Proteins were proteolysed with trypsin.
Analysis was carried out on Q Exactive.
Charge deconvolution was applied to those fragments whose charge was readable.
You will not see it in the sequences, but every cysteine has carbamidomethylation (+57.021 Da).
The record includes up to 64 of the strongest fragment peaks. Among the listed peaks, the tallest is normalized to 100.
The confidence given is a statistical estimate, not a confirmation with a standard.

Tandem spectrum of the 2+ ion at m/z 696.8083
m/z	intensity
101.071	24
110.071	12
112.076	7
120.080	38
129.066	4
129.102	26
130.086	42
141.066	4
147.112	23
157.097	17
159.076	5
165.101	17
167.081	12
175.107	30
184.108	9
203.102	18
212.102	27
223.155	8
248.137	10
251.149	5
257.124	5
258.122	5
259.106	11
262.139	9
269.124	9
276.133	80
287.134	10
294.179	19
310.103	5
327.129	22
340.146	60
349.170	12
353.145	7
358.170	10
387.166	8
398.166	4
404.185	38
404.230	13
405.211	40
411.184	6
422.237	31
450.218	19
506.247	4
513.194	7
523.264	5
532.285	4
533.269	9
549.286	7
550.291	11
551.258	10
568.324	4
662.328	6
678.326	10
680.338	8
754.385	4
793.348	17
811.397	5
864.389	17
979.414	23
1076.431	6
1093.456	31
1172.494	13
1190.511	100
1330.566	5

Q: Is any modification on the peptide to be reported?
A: No reportable modification.

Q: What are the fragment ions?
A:
147.112	y1 +K
262.139	y2 +D
349.170	y3 +S
450.218	y4 +T
549.286	y5 +V
678.326	y6 +E
793.348	y7 +D
864.389	y8 +A
979.414	y9 +D
1093.456	y10 +N
1190.511	y11 +P
203.102	b2 +TT
129.102	y1-H2O
130.086	y1-NH3
1076.431	y10-NH3
1172.494	y11-H2O
175.107	a2
327.129	internal-PND
398.166	internal-PNDA
513.194	internal-PNDAD

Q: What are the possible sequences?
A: TTPNDADEVTSDK
Confidence: 99%
Other candidates: none

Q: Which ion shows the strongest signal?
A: The m/z 1190.511 peak is y11, meaning the last 11 residues (PNDADEVTSDK), charge 1+.

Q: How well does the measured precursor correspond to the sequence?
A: Expected m/z 696.8099; deviation -2.3 ppm.

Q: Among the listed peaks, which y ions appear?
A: y1, y2, y3, y4, y5, y6, y7, y8, y9, y10 and y11.